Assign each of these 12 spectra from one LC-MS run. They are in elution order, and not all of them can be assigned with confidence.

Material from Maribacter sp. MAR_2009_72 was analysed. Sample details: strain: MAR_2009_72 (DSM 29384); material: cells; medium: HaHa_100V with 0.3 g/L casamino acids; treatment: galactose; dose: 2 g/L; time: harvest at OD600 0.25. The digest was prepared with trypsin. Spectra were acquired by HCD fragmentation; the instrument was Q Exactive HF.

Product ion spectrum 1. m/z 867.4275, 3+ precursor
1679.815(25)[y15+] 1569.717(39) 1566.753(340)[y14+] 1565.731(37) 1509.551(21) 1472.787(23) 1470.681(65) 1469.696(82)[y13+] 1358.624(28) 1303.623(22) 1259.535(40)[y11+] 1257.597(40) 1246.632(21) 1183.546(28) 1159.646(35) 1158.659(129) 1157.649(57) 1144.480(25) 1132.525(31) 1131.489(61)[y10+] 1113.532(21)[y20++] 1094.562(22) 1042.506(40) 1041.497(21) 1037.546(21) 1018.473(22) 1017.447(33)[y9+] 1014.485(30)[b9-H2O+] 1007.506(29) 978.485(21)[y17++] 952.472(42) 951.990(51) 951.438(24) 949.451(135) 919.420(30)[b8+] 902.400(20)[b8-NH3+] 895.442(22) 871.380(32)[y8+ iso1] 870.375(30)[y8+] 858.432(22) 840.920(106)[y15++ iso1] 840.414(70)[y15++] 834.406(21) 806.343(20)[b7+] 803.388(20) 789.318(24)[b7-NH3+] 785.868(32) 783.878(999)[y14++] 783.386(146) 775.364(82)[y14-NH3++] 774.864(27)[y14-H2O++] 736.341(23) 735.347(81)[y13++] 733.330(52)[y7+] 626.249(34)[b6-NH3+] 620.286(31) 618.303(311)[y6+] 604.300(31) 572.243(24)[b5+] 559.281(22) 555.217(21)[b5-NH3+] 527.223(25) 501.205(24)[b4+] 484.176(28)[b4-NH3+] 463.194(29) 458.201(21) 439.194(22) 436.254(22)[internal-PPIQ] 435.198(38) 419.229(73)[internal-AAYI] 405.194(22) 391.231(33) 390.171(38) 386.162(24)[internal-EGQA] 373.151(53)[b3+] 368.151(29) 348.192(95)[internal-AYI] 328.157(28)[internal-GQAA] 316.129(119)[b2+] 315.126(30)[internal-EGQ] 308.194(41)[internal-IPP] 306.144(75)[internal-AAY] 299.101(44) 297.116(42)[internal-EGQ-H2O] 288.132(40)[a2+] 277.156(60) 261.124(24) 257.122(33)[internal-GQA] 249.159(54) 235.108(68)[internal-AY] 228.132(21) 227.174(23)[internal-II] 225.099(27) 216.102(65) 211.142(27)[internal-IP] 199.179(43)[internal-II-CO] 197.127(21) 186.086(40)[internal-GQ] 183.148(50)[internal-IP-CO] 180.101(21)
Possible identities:
1. WEGQAAYIIPPIQNFHN[Deamidated]GPTGMR isolated at M+2 | 0.90
Intensity explained: 65%
Bond coverage: 15 of 22

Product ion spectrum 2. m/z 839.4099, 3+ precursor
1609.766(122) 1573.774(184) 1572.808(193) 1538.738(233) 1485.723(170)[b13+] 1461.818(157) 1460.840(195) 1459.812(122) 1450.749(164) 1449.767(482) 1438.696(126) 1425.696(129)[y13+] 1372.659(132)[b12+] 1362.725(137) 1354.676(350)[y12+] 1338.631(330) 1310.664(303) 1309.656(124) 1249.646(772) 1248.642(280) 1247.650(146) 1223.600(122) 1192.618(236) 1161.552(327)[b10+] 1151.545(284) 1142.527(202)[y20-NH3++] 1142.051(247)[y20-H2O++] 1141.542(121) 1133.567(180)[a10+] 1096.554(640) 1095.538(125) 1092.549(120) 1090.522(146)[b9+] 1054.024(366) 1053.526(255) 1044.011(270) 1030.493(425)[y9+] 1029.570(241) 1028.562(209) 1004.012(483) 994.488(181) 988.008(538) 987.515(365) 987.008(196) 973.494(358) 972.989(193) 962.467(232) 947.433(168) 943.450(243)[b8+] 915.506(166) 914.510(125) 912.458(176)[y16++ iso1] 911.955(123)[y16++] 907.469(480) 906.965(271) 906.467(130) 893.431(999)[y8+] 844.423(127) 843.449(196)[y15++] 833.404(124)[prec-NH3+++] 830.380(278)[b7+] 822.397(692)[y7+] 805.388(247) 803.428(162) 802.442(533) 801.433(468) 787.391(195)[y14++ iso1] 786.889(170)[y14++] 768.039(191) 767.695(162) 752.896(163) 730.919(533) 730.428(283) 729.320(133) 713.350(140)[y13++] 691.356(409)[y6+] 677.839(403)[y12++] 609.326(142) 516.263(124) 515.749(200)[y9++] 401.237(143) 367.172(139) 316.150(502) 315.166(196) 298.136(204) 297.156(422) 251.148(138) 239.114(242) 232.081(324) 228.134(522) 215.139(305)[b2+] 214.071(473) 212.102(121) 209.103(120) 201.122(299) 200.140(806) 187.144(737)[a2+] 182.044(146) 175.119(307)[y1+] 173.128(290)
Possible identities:
1. TIYEDAHIFAPNLHAMGLMTNR isolated at M+1 | 0.99
Intensity explained: 29%
Bond coverage: 12 of 21

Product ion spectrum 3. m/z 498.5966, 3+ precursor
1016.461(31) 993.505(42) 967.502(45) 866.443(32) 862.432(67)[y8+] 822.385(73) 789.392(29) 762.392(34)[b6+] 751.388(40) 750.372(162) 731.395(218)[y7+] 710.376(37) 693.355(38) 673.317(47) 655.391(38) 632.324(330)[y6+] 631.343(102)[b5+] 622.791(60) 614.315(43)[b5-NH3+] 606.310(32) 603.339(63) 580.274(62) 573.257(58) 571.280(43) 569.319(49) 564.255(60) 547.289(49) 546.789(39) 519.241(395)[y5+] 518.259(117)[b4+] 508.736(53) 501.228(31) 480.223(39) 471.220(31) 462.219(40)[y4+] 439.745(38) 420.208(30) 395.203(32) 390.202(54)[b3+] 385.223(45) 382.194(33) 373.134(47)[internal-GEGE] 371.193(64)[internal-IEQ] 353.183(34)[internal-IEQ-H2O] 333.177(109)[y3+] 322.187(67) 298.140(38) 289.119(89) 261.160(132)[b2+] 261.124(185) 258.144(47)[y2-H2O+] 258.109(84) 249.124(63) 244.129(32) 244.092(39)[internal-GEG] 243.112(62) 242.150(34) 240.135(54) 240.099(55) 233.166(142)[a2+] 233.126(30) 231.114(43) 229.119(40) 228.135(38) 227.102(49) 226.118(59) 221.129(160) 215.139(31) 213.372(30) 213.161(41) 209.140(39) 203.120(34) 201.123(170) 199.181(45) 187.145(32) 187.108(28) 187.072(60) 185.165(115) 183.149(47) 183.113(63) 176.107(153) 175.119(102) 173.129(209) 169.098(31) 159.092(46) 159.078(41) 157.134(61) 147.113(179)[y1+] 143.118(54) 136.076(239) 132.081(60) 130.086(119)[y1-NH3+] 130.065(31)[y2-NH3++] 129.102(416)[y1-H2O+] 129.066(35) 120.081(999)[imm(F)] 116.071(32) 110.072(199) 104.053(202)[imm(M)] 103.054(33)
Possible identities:
1. FIEQIMVIGEGEK isolated at M+1 | 0.99
Intensity explained: 46%
Bond coverage: 10 of 12

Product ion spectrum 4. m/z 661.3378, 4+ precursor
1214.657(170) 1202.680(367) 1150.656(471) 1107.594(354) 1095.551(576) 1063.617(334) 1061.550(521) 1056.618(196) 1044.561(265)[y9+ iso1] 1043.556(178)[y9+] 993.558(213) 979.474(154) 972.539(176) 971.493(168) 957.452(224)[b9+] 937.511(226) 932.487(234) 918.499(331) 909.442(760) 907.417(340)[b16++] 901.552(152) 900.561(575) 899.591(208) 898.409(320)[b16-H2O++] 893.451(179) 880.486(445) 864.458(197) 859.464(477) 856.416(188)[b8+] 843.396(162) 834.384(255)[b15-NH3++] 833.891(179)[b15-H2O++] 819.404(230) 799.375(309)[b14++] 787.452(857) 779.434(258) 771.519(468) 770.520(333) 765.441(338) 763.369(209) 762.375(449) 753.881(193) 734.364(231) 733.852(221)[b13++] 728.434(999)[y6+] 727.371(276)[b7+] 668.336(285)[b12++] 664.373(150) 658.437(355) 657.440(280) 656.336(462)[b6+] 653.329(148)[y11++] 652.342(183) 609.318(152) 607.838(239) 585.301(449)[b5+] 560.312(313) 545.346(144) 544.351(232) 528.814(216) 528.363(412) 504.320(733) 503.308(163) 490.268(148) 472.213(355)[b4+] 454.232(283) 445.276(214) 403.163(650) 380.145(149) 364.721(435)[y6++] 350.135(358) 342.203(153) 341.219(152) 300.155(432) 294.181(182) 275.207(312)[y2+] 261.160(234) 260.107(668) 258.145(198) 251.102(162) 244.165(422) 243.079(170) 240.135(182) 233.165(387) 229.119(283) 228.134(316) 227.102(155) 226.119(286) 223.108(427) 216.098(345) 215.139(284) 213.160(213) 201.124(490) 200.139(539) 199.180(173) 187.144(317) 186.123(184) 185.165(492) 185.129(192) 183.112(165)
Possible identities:
1. RADELAAETIQHMMSEVPQLDKK isolated at M+2 | 0.99
Intensity explained: 20%
Bond coverage: 12 of 22

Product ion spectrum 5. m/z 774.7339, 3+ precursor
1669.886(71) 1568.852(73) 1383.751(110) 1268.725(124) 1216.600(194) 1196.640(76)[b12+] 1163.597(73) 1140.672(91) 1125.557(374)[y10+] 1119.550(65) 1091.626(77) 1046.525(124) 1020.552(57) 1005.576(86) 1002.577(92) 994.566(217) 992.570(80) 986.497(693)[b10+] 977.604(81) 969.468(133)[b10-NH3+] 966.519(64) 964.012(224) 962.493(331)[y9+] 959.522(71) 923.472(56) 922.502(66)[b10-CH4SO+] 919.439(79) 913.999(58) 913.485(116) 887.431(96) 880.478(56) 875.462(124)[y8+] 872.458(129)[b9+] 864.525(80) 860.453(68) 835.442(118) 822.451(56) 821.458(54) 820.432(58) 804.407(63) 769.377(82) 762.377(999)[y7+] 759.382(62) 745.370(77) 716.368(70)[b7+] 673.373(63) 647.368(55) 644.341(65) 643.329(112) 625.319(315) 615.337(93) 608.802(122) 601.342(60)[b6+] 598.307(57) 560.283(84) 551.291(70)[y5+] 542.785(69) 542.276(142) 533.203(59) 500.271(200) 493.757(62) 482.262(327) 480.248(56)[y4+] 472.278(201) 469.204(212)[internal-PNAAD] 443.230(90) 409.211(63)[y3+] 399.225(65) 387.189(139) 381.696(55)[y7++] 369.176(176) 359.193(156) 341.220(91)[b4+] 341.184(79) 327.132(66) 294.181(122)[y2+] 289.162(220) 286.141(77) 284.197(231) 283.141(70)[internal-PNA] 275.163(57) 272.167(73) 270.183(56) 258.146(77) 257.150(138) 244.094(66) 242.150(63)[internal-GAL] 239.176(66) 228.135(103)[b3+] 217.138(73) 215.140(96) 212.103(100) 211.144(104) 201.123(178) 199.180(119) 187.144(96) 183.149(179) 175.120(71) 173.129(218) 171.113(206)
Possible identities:
1. VGALIM[Oxidation]DGVNPLYSLPNAADFK isolated at M+1 | 0.99
Intensity explained: 32%
Bond coverage: 14 of 21

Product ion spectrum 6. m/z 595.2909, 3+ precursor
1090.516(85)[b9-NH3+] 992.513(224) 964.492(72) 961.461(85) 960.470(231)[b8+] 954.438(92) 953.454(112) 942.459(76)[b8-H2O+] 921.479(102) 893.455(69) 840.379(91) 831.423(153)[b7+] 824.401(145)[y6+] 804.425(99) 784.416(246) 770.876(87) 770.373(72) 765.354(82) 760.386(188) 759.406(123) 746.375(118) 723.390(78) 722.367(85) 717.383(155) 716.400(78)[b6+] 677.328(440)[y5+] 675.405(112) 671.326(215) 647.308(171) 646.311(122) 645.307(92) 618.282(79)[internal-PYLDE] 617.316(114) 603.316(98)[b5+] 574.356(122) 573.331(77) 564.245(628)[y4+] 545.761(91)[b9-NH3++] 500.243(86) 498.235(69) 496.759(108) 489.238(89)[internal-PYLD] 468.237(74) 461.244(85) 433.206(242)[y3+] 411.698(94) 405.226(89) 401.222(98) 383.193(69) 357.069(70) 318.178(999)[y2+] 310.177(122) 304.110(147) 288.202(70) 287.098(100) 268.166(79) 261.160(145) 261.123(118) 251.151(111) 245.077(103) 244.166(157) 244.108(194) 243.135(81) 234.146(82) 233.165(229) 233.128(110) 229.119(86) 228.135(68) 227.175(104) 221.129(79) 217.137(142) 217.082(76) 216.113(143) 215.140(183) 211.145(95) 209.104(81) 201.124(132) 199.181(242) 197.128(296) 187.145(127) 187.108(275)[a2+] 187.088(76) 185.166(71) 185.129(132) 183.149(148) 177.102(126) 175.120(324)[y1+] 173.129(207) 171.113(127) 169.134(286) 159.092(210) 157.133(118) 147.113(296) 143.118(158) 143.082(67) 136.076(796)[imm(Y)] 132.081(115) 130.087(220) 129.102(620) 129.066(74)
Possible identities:
1. DVKPYLDEFLMDE[Methyl]R | 0.90
Intensity explained: 31%
Bond coverage: 9 of 13

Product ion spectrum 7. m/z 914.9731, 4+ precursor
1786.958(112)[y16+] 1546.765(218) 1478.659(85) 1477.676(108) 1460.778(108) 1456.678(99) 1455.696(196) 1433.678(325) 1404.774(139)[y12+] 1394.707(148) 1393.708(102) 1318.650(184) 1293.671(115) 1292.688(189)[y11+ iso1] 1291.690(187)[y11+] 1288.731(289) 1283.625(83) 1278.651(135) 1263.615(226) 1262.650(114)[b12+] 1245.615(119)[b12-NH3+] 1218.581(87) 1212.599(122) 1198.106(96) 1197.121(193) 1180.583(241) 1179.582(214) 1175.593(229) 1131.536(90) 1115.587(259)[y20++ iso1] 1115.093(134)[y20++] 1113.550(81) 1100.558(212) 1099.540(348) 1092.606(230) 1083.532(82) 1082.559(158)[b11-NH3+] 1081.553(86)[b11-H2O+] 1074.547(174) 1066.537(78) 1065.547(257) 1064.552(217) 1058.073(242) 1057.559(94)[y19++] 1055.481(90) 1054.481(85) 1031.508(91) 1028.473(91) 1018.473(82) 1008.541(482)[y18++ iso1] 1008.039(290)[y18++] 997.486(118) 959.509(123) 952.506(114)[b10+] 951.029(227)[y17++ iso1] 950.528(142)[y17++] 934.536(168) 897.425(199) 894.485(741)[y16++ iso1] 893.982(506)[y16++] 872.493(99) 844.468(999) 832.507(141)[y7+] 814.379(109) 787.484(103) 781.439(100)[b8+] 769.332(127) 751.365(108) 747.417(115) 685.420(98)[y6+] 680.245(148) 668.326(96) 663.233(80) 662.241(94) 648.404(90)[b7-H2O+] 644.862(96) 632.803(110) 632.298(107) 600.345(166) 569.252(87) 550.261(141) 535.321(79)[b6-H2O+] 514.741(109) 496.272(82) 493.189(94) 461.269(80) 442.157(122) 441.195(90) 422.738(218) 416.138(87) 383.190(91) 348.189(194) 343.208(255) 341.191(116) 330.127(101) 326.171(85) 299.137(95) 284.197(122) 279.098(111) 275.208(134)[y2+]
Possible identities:
1. LTIGPAIDNGFYYDVDLPEGVISEKDFPAIEKK isolated at M+3 | 0.55
2. LTIGPAIDN[Deamidated]GFYYDVDLPEGVISEKDFPAIEKK isolated at M+2 | 0.35
The extra dalton could be deamidation or an isotope peak.

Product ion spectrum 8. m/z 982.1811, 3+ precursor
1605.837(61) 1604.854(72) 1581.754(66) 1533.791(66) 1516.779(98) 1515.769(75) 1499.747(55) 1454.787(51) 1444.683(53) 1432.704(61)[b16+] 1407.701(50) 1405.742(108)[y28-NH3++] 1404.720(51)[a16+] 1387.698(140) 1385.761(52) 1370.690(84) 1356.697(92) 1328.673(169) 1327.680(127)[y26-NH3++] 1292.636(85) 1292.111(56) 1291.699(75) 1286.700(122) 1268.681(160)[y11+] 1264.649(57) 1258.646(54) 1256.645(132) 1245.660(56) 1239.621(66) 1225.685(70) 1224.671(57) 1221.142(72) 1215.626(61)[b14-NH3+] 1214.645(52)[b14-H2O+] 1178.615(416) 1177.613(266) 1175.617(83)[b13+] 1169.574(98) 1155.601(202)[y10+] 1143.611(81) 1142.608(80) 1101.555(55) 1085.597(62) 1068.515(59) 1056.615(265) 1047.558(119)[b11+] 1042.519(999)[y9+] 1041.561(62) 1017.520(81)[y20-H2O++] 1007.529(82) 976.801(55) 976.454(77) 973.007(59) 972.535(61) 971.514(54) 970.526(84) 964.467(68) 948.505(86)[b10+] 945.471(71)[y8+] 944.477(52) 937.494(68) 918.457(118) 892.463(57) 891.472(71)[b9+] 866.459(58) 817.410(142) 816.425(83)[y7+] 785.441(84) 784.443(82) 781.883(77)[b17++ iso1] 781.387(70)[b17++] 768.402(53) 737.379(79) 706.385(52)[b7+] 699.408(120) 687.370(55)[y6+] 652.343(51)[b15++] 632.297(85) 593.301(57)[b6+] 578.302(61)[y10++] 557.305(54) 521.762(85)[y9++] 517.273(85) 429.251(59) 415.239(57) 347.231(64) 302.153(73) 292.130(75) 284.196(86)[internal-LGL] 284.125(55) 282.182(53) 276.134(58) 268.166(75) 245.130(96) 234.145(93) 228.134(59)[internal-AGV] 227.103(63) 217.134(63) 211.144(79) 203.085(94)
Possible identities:
1. DVGHIALNAGVGAGAEEILIPEENLGLDR isolated at M+2 | 0.99
Intensity explained: 33%
Bond coverage: 15 of 28

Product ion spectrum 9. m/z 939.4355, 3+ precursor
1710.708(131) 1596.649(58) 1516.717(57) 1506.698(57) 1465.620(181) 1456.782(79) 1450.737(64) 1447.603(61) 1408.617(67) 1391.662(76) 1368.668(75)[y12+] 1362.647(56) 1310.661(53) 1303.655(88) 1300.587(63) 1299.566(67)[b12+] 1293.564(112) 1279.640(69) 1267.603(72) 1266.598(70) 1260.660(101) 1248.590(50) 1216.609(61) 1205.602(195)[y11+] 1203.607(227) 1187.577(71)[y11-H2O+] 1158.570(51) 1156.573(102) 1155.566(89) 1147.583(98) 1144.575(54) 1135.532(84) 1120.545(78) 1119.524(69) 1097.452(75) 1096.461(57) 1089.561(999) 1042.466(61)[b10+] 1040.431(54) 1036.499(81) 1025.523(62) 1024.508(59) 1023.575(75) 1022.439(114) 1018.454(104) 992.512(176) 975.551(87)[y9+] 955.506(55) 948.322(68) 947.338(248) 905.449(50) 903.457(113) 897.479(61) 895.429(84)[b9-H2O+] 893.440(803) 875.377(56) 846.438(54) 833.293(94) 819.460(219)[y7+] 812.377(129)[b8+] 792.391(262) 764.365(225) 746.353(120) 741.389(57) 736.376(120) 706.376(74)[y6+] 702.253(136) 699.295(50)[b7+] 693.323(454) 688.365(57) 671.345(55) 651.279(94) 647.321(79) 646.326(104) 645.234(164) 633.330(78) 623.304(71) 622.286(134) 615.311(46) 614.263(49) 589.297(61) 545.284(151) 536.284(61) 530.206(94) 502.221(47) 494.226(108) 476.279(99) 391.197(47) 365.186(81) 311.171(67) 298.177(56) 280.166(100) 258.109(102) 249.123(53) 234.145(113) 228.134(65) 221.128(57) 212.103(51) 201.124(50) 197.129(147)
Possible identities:
1. TPAGDQEITEQEFYDN[Deamidated]GVLMVAMVR isolated at M+2 | 0.85
Intensity explained: 10%
Bond coverage: 9 of 24

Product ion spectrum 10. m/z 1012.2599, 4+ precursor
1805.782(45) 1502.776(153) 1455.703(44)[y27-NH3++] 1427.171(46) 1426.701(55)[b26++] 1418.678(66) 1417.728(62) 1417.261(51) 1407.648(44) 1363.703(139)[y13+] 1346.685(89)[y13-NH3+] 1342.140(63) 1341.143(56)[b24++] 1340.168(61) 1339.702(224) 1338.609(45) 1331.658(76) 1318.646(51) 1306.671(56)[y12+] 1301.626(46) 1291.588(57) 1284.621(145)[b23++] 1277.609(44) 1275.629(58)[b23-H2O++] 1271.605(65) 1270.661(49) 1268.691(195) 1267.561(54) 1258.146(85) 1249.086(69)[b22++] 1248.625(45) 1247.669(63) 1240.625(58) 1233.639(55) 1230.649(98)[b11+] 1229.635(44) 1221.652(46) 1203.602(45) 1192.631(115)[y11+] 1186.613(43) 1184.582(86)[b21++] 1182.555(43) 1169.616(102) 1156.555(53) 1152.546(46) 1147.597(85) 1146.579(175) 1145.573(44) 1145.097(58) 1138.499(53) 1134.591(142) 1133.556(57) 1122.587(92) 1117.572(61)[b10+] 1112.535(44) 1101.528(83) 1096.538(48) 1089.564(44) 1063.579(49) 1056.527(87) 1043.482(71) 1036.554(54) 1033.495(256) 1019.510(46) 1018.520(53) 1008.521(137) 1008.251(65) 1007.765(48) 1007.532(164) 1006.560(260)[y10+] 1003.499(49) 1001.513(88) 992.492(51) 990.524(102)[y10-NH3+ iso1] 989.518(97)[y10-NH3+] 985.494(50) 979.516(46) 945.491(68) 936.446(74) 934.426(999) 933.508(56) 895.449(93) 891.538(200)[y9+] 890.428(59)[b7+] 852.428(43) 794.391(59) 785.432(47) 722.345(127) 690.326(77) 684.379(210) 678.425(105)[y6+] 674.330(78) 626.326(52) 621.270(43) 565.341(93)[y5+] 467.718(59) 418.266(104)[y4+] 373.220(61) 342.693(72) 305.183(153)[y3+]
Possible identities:
1. IKVTWM[Oxidation]DGGLLPERPEELGDDEALGNWDGGVLFIGTK isolated at M+2 | 0.90
Intensity explained: 25%
Bond coverage: 15 of 36

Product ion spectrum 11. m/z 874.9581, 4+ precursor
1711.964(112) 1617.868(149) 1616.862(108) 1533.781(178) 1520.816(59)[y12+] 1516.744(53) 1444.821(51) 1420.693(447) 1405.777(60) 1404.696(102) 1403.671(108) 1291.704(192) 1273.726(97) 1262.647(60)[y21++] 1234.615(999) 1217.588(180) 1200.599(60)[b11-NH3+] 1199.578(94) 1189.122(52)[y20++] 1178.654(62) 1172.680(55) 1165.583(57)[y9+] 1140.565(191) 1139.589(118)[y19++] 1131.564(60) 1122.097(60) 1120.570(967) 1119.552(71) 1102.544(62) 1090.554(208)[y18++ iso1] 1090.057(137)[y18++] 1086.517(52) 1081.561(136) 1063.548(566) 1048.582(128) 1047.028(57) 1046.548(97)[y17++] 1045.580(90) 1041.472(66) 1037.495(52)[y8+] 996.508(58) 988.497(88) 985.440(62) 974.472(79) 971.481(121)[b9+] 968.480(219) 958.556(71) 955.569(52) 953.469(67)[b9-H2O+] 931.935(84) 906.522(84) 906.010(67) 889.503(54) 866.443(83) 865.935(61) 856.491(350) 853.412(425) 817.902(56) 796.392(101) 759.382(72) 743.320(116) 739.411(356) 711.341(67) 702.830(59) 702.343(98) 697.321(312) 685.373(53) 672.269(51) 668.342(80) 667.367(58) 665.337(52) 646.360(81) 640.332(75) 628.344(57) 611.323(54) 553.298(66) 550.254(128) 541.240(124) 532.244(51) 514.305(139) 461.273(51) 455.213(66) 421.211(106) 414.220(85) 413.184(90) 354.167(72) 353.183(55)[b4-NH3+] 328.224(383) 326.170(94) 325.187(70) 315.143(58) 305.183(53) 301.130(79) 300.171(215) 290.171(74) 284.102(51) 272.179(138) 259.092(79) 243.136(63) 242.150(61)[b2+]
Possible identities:
1. QLGAFPEVEFVVSTDNLQELIKDNEKQEFK isolated at M+2 | 0.80
2. Q[Deamidated]LGAFPEVEFVVSTDNLQELIKDNEKQEFK isolated at M+1 | 0.05
The extra dalton could be deamidation or an isotope peak.

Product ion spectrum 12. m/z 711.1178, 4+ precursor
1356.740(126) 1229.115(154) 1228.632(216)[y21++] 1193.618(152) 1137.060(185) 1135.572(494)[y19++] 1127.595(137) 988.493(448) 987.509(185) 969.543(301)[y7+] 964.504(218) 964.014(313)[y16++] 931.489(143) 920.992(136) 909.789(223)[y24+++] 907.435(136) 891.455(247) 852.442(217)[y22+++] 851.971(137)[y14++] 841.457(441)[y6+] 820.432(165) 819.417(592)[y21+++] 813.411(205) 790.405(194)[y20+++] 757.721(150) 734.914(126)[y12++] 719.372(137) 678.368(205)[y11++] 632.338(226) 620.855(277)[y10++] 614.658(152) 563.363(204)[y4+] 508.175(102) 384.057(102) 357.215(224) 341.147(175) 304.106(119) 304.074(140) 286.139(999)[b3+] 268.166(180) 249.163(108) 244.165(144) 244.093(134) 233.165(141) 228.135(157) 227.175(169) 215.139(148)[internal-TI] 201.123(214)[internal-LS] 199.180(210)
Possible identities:
1. LGDVSVDDLSHYAIDGTIKYDFIKR isolated at M+1 | 0.99
Intensity explained: 50%
Bond coverage: 13 of 24